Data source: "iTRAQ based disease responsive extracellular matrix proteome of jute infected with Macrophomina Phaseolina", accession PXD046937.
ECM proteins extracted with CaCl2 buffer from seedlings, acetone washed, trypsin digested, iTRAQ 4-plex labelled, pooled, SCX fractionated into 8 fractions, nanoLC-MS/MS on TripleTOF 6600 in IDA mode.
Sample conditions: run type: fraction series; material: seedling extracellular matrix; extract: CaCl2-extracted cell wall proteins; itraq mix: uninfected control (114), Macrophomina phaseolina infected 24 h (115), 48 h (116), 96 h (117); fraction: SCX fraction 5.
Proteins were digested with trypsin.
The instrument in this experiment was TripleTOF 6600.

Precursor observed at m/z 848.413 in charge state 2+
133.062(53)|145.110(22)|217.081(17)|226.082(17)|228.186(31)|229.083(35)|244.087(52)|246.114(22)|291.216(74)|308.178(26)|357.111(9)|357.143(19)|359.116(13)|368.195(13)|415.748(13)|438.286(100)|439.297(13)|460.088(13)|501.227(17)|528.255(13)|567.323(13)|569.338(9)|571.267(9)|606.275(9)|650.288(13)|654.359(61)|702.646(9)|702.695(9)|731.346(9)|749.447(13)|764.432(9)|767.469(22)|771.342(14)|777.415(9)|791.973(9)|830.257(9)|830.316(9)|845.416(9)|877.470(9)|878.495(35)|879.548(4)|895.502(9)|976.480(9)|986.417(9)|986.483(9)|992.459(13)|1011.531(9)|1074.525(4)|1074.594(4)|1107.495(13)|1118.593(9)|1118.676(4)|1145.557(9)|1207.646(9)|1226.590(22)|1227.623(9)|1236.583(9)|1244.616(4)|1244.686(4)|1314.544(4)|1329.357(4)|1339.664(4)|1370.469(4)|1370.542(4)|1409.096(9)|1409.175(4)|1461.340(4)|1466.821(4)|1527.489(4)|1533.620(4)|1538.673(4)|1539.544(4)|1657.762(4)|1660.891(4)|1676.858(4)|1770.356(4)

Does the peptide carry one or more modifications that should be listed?
Modified: yes (acetylation on the N-terminus and an iTRAQ 4-plex tag on K13).

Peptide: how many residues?
Number of residues: 13.

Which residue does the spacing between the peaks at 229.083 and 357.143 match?
A difference of 128.060 is observed; it matches glutamine (Q), residue mass 128.059.

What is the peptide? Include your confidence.
[Acetyl]-ADQLTDDQISEFK[iTRAQ4plex]
Match probability: 99%

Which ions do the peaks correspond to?
438.286 (y2); 291.216 (y1); 654.359 (y4); 878.495 (y6-NH3); 229.083 (b2); 145.110 (cleaved tag); 1226.590 (y9); 357.143 (b3); 359.116 (internal DDQ); 567.323 (y3); 749.447 (y5-H2O); 571.267 (b5); 877.470 (y6-H2O); 895.502 (y6); 1339.664 (y10)

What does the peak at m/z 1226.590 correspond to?
m/z 1226.590: y9, the last 9 residues (TDDQISEFK), charge 1+.

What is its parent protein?
Calcium-binding EF-hand (COLO4_22769, A0A1R3IK06), residues 2 to 14.

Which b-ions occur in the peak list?
b2, b3 and b5.